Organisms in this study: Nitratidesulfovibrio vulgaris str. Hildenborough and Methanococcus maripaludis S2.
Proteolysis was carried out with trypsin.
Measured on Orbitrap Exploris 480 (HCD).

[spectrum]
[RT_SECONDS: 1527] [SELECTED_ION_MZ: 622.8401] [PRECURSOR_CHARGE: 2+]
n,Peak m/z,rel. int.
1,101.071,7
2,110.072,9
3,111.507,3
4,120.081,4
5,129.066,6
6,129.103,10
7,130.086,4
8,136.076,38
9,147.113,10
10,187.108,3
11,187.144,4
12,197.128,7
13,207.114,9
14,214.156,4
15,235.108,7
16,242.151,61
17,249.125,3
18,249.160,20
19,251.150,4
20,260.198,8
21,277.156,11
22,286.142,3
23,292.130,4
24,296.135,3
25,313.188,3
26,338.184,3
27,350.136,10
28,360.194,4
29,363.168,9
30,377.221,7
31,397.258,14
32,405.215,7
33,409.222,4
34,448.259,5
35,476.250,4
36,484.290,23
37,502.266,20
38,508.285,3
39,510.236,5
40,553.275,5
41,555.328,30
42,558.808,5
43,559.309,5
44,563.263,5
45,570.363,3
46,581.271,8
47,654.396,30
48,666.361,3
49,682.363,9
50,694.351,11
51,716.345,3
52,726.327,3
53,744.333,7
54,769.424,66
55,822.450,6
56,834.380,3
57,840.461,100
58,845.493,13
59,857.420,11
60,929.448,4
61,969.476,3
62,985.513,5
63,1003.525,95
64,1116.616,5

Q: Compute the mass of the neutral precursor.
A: Computed: 1243.666 Da. Method: (m/z − 1.00728) × 2.

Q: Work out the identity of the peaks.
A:
- a2, 101.071
- H immonium, 110.072
- b2, 129.066
- y1-18, 129.103
- y1-17, 130.086
- Y immonium, 136.076
- y1, 147.113
- int. YA-28, 207.114
- a3, 214.156
- int. YA, 235.108
- b3, 242.151
- int. IY-28, 249.160
- int. HL, 251.150
- y2, 260.198
- int. IY, 277.156
- int. ADV, 286.142
- int. ASH, 296.135
- int. SHL, 338.184
- int. YAD, 350.136
- a4, 377.221
- y3, 397.258
- b4, 405.215
- int. ASHL, 409.222
- a5, 448.259
- b5, 476.250
- y4, 484.290
- y9^2, 502.266
- y5, 555.328
- y10^2, 558.808
- y10^2 M+1, 559.309
- y6, 654.396
- y7, 769.424
- y8-18, 822.450
- y8, 840.461
- y9-18, 985.513
- y9, 1003.525
- y10, 1116.616

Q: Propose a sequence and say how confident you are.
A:
  GAIYADVASHLK (99%)